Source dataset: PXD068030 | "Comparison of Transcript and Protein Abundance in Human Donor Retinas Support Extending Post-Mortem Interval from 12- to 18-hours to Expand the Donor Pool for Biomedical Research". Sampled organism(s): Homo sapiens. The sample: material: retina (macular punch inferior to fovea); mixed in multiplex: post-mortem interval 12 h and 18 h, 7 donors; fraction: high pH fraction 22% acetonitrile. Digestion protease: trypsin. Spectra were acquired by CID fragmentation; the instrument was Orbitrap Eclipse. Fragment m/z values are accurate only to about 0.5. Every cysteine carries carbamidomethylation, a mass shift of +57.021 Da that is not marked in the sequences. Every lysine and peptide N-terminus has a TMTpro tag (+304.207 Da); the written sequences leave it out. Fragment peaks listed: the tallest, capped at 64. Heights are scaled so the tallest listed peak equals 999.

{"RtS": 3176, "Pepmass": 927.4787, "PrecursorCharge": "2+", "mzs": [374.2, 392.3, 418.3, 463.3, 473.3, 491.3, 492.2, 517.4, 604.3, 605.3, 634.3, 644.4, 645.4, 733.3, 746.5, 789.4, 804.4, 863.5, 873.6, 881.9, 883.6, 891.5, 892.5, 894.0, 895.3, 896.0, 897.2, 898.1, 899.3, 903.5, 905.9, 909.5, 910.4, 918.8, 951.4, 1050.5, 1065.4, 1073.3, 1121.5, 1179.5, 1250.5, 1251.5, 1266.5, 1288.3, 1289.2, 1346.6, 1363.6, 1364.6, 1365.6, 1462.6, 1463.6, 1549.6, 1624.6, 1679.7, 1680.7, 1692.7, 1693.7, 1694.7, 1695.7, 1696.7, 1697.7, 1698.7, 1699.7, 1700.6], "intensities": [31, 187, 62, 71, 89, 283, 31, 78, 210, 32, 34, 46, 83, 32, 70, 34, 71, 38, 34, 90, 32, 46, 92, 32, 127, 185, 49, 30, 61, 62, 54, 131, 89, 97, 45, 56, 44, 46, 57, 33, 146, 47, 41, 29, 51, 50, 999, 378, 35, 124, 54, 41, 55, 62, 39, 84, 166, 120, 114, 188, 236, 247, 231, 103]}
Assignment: SVPSNNFAEGCVLR
Assignment confidence: firm, 99%
Also possible: -
Chemical formula: C73[13C]7H129N21[15N]2O25S
Calculated monoisotopic mass: 1852.9426 Da
Error: +0.1 ppm
Intensity explained: 52%
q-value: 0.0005
Protein: Laminin subunit alpha-5 (LAMA5, O15230)
Protein positions: 1918-1931
Observed mass: 1852.943 Da
Identified fragments:
- b1, 392.3
- a2, 463.3
- b2-H2O, 473.3
- b2, 491.3
- b2 M+1, 492.2
- y5, 604.3
- y5 M+1, 605.3
- y6, 733.3
- b5, 789.4
- y7, 804.4
- b6, 903.5
- prec-H2O²⁺, 918.8
- y8, 951.4
- b7, 1050.5
- y9, 1065.4
- b8, 1121.5
- y10, 1179.5
- b9, 1250.5
- b9 M+1, 1251.5
- y11, 1266.5
- y12-NH3, 1346.6
- y12, 1363.6
- y12 M+1, 1364.6
- y13, 1462.6
- y13 M+1, 1463.6
- b12-NH3, 1549.6
- b13, 1679.7
- b13 M+1, 1680.7